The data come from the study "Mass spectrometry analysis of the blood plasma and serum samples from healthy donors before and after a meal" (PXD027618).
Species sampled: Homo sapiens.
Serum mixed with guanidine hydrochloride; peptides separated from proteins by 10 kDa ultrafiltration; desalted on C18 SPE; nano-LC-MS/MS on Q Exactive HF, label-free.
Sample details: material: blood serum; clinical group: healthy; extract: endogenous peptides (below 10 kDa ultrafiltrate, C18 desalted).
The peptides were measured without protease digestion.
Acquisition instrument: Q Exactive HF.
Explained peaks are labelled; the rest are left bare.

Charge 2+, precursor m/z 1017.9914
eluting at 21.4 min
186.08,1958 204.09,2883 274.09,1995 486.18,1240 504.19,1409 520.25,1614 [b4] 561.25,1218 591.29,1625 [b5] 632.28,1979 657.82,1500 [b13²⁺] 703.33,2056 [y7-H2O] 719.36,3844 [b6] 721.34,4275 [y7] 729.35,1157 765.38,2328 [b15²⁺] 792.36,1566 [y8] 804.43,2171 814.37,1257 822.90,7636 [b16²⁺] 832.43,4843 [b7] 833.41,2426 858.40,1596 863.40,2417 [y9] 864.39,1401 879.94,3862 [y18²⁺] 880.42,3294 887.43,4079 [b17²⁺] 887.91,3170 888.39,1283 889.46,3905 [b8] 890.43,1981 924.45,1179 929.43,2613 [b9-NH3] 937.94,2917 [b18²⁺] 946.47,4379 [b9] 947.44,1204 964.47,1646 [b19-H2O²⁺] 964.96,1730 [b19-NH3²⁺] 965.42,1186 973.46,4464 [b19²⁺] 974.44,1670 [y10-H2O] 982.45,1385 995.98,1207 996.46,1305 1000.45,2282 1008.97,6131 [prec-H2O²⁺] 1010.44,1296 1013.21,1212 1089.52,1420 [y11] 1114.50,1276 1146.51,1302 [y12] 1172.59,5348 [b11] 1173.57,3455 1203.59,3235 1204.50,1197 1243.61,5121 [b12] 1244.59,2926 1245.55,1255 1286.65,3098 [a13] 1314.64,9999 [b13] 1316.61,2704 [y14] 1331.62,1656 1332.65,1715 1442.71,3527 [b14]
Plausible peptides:
1) FESRAQLGGPEAAKSDETAA, 0.99
Monoisotopic mass: 2033.9654 Da | Mass error: +1.4 ppm | Intensity explained: 63% | Backbone bonds with an ion: 16 of 19 | Protein's organism: Homo sapiens | Neutral mass: 2033.968 Da